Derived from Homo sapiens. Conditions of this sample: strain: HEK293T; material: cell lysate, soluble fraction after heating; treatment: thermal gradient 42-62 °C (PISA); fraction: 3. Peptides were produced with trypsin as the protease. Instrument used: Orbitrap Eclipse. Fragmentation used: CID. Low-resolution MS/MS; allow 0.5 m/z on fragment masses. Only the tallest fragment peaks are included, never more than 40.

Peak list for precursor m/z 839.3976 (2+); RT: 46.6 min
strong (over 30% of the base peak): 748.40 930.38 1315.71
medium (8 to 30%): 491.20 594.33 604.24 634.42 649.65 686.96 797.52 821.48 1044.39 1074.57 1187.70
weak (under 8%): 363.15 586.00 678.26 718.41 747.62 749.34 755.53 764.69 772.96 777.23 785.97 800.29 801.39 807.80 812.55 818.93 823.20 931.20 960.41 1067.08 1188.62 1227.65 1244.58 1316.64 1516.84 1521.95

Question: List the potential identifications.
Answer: (+304.21)-TDLNPDNLQGGDD
Certainty: 99%

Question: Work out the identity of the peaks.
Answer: 363.15 y4+, 491.20 y5+, 604.24 y6+, 634.42 b3+, 718.41 y7+, 748.40 b4+, 749.34 b4+ iso1, 930.38 y9+, 931.20 y9+ iso1, 960.41 b6+, 1044.39 y10+, 1074.57 b7+, 1187.70 b8+, 1188.62 b8+ iso1, 1315.71 b9+, 1316.64 b9+ iso1, 1516.84 a12+

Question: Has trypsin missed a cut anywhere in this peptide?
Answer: No missed sites.

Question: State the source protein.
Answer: Creatine kinase B-type (CKB, P12277), residues 108 to 120.

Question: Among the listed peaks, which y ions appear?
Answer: y4, y5, y6, y7, y9 and y10.